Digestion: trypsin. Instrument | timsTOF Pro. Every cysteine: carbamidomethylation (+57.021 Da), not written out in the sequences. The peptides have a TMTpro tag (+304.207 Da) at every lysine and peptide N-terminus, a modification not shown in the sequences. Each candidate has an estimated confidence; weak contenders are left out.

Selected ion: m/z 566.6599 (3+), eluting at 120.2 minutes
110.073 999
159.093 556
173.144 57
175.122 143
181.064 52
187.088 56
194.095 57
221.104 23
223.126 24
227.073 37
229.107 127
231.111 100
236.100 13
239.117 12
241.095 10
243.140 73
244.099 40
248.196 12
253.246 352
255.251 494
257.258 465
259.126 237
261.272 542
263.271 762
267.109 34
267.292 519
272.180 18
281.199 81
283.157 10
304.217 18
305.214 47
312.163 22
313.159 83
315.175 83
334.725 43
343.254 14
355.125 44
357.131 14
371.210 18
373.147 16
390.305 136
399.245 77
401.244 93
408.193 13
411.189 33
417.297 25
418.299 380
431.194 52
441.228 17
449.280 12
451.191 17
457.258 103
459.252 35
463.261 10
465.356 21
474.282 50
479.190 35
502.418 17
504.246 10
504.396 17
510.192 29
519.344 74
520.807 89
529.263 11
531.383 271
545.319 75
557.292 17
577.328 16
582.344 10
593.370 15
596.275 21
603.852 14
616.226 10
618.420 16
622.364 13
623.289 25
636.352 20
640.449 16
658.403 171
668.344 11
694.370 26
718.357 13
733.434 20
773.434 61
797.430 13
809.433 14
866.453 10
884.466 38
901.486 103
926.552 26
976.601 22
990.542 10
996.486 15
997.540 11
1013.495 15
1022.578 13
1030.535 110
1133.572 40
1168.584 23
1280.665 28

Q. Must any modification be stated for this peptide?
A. No modification to report.

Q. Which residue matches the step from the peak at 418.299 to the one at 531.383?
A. A difference of 113.084 is observed; it matches leucine or isoleucine (L/I), residue mass 113.084.

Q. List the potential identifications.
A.
* LIHEQDLAWLR | 0.99

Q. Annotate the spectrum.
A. 110.073 (immonium H) | 159.093 (immonium W) | 175.122 (y1) | 305.214 (whole tag) | 334.725 (b3^2) | 371.210 (int(LAW)) | 390.305 (a1) | 399.245 (b4^2) | 418.299 (b1) | 457.258 (y3-NH3) | 474.282 (y3) | 510.192 (int(HEQD)) | 531.383 (b2) | 545.319 (y4) | 577.328 (b7^2) | 603.852 (b8-H2O^2) | 640.449 (a3) | 658.403 (y5) | 773.434 (y6) | 884.466 (y7-NH3) | 901.486 (y7) | 1013.495 (y8-NH3) | 1030.535 (y8) | 1280.665 (y10)